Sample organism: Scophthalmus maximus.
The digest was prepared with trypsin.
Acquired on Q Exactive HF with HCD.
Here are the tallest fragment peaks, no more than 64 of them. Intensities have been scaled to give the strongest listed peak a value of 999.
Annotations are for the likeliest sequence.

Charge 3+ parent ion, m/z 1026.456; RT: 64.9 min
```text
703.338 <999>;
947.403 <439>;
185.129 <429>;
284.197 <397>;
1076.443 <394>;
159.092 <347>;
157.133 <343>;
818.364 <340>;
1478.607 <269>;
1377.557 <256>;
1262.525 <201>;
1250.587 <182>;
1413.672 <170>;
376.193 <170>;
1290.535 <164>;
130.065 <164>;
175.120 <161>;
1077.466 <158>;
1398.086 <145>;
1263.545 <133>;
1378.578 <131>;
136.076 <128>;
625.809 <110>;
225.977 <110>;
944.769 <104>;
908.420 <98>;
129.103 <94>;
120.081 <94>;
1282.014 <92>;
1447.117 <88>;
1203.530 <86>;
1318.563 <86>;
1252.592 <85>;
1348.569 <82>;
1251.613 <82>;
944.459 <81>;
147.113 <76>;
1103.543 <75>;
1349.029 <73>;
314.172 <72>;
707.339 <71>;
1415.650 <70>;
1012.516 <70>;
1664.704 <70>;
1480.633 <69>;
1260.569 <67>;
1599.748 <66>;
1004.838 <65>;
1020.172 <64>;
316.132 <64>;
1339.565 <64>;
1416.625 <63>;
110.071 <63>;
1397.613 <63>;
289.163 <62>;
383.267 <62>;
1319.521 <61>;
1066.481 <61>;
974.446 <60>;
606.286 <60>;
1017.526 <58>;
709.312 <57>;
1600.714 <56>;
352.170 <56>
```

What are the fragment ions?
175.120 y1, 289.163 y2, 376.193 y3, 606.286 y5, 703.338 y6, 352.170 y6++, 818.364 y7, 947.403 y8, 1076.443 y9, 1262.525 y10, 1377.557 y11, 1478.607 y12, 1664.704 y13, 1290.535 y20++, 1447.117 y23++, 185.129 b2, 284.197 b3, 383.267 b4, 1250.587 b11, 625.809 b11++, 1413.672 b12, 707.339 b12++, 1599.748 b13, 908.420 b15++, 1282.014 y20-NH3++, 157.133 a2, 314.172 int. VVD, 316.132 int. WE, 110.071 Imm-H, 136.076 Imm-Y, 159.092 Imm-W

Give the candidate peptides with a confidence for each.
AIVVDPQHGWM(ox)YWTDWEEDPTESNR, secure, 99%

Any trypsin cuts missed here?
Missed sites: 0.

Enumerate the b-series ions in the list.
b2, b3, b4, b11, b12, b13 and b15.

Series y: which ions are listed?
y1, y2, y3, y5, y6, y7, y8, y9, y10, y11, y12, y13, y20 and y23.

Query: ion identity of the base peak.
At m/z 703.338 the ion is y6, which denotes the last 6 residues (PTESNR), charge 1+.